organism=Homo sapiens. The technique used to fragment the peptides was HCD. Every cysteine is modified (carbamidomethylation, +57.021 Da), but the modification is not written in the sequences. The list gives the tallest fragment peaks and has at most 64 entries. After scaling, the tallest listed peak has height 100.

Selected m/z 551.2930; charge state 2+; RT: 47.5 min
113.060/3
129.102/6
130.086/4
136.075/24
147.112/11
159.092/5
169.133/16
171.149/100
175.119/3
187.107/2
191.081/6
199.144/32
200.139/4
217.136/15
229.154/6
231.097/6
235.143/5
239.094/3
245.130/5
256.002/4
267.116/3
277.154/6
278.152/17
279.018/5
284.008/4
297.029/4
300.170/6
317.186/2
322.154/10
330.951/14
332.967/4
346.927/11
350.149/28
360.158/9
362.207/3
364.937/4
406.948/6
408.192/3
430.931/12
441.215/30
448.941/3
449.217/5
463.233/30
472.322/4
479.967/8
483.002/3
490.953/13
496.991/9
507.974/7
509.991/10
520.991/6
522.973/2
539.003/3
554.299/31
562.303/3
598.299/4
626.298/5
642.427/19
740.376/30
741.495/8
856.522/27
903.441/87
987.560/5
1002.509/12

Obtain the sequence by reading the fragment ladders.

The precursor m/z of 551.2930 at charge 2+ translates to a neutral mass of 1100.571 Da.

y-ion series, C-terminus onward, starting at 19.018 (water plus a proton):
y1 147.112: +128.094 = K
y2 278.152: +131.040 = M
y3 441.215: +163.063 = Y
y4 554.299: +113.084 = L/I
y5 740.376: +186.077 = W
y6 903.441: +163.065 = Y
y7 1002.509: +99.068 = V
From the end of the y ladder to the whole peptide (MH+): 99.07 = V

b ions in order from the N-terminus, measured from a proton (1.007):
b2 199.144: +198.137 = possibly V + V
b3 362.207: +163.063 = Y

It matches VVYWLYMK, which is 1100.573 Da by calculation. Caveat: nothing in these steps tells L from I.

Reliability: almost certain, 99%
Assigned peaks: [(129.10, "y1-H2O"), (130.09, "y1-NH3"), (136.08, "imm. Y"), (147.11, "y1"), (159.09, "imm. W"), (171.15, "a2"), (199.14, "b2"), (277.15, "internal LY"), (278.15, "y2"), (300.17, "internal WL"), (322.15, "internal YW-CO"), (350.15, "internal YW"), (362.21, "b3"), (408.19, "internal LYM"), (441.22, "y3"), (449.22, "internal VYW"), (463.23, "internal YWL"), (554.30, "y4"), (562.30, "internal VYWL"), (626.30, "internal YWLY"), (740.38, "y5"), (903.44, "y6"), (1002.51, "y7")]